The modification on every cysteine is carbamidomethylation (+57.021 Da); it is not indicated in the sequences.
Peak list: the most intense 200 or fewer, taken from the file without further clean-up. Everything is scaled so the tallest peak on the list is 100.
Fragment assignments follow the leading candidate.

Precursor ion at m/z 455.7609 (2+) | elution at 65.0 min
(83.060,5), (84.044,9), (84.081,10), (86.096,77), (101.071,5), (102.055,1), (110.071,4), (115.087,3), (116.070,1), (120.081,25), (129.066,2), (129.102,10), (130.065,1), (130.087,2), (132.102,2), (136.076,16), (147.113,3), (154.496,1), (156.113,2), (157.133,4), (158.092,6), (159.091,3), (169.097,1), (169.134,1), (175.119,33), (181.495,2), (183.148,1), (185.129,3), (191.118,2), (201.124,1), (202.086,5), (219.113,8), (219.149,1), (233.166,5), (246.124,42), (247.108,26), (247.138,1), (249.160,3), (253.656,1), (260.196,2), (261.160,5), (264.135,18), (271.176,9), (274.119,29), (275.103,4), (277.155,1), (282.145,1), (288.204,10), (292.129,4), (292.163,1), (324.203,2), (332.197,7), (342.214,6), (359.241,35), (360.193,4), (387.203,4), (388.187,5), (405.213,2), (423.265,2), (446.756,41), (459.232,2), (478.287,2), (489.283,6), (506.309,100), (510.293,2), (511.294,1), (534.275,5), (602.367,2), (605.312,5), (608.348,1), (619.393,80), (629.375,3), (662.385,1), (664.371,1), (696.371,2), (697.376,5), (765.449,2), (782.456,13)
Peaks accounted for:
84.044 → immonium Q-17
86.096 → immonium L/I
101.071 → a1
120.081 → immonium F
136.076 → immonium Y
157.133 → internal-AL-28
158.092 → y1-17
175.119 → y1
185.129 → internal-AL
191.118 → internal-FA-28
219.113 → internal-FA
233.166 → internal-IF-28
249.160 → internal-YI-28
253.656 → y4(2+)
261.160 → internal-IF
264.135 → a2
271.176 → y2-17
274.119 → b2-18
275.103 → b2-17
277.155 → internal-YI
288.204 → y2
292.129 → b2
332.197 → internal-IFA
342.214 → y3-17
359.241 → y3
387.203 → b3-18
388.187 → b3-17
405.213 → b3
446.756 → parent-18(2+)
489.283 → y4-17
506.309 → y4
534.275 → b4-18
602.367 → y5-17
605.312 → b5-18
619.393 → y5
782.456 → y6
Ranked matches:
1. QYIFALR 99%
Modifications: none | Calculated mass: 909.5072 Da | Precursor mass error: +0.0 ppm | Backbone bonds with an ion: 6 of 6 | Source protein: Uncharacterized protein (TGME49_288040, S8G7X8) | Residues: 536-542 | Neutral mass: 909.507 Da

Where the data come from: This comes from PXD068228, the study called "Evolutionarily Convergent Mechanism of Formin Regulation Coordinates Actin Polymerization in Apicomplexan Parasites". Sample from Toxoplasma gondii ME49. Conditions of this sample: strain: ME49; extract: in-gel tryptic digest. The digest was prepared with trypsin. Instrument: Orbitrap Eclipse.